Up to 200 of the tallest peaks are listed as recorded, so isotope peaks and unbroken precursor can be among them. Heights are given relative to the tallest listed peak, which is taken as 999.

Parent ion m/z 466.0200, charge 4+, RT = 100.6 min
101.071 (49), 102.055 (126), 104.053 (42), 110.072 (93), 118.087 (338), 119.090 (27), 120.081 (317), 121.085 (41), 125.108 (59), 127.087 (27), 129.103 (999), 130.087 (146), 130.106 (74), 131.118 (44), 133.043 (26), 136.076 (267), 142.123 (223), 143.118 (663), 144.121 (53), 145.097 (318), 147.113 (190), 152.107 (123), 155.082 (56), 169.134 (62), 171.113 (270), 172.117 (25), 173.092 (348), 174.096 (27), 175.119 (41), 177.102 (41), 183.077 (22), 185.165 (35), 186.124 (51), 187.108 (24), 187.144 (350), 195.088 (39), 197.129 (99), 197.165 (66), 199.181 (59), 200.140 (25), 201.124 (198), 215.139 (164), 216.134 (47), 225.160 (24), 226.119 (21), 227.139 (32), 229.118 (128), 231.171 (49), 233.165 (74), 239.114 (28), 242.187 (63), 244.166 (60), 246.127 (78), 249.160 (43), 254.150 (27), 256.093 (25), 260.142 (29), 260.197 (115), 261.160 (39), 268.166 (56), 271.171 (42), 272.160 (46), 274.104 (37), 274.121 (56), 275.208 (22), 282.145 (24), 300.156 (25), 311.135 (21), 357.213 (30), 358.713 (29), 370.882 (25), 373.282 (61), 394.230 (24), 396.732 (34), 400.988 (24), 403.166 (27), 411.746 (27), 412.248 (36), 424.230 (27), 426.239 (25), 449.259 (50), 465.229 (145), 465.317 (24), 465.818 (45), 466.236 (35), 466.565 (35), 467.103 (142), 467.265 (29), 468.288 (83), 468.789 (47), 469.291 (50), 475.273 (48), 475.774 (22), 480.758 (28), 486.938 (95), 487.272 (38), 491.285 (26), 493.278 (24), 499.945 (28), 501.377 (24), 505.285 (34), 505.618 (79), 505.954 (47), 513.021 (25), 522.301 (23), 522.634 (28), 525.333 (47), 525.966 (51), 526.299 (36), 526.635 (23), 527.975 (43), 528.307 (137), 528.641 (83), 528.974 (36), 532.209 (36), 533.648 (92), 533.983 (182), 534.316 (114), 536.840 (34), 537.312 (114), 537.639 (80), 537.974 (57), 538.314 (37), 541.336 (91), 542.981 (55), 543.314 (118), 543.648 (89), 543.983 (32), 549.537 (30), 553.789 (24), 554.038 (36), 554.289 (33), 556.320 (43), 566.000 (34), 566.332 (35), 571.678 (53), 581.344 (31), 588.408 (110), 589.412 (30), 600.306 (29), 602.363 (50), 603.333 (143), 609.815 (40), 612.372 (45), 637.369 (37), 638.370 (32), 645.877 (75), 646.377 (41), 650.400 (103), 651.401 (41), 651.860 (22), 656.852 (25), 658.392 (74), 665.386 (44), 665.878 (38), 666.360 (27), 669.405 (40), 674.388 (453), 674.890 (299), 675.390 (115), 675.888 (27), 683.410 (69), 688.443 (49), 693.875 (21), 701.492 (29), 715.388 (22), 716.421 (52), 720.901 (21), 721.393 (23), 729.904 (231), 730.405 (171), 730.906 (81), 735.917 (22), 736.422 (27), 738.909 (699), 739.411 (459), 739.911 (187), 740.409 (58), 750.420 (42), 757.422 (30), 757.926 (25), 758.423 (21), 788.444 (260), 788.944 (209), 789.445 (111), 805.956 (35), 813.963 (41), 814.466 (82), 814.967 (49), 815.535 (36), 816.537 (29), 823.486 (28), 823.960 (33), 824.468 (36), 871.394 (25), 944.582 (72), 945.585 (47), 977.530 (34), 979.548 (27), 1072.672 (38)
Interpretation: LTAVEGSMKENISKLLK (90%)
Modifications: none; Chemical formula: C81H145N21O26S; Precursor mass error: +6.4 ppm; Share of listed intensity explained: 42%; Protein match: Enhancer of mRNA-decapping protein 4 (EDC4, Q6P2E9); Protein positions: 1074-1090; Species: Homo sapiens; Precursor neutral mass: 1860.051 Da
Peaks accounted for: 147.11 y(1); 260.20 y(2); 373.28 y(3); 187.14 y(3)++; 501.38 y(4); 588.41 y(5); 701.49 y(6); 815.54 y(7); 944.58 y(8); 1072.67 y(9); 536.84 y(9)++; 602.36 y(10)++; 645.88 y(11)++; 674.39 y(12)++; 738.91 y(13)++; 788.44 y(14)++; 525.97 y(14)+++; 823.96 y(15)++; 215.14 b(2); 129.10 y(1)-H2O; 130.09 y(1)-NH3; 242.19 y(2)-H2O; 637.37 y(11)-NH3++; 665.39 y(12)-H2O++; 665.88 y(12)-NH3++; 729.90 y(13)-H2O++; 197.13 b(2)-H2O; 268.17 b(3)-H2O; 254.15 int(TAV-H2O); 256.09 int(EGS-H2O); 272.16 int(TAV); 274.10 int(EGS); 282.15 int(AVE-H2O); 300.16 int(AVE); 102.06 imm E; 104.05 imm M; 130.11 y(1)-H2O iso1; 526.30 y(14)+++ iso1; 526.64 y(14)+++ iso2; 589.41 y(5) iso1; 646.38 y(11)++ iso1; 674.89 y(12)++ iso1; 675.39 y(12)++ iso2; 675.89 y(12)++ iso3; 730.41 y(13)-H2O++ iso1; 730.91 y(13)-H2O++ iso2; 739.41 y(13)++ iso1; 739.91 y(13)++ iso2; 740.41 y(13)++ iso3; 788.94 y(14)++ iso1; 789.45 y(14)++ iso2; 816.54 y(7) iso1; 824.47 y(15)++ iso1; 945.59 y(8) iso1

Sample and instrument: In terms of species, the sample is from Homo sapiens. The enzyme used for digestion was trypsin. Which fragmentation method? HCD.